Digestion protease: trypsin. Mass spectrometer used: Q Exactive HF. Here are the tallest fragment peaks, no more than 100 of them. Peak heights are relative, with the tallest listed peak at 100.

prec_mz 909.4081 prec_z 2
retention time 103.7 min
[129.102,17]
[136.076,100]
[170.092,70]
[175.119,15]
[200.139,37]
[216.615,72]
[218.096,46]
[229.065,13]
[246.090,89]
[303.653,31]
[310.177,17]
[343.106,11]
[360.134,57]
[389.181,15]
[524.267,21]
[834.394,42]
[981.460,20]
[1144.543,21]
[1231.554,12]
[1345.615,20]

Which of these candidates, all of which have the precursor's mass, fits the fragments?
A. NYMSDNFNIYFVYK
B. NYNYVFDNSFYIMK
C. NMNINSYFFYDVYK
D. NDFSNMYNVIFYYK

Answer: C (NMNINSYFFYDVYK).

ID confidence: high
Peak identities: y2 = 310.18, y4 = 524.27, y6 = 834.39, y7 = 981.46, y8 = 1144.54, y9 = 1231.55, y10 = 1345.62, b2 = 246.09, b3 = 360.13, y1-H2O = 129.10, b2-NH3 = 229.07, b3-NH3 = 343.11, a2 = 218.10, immonium Y = 136.08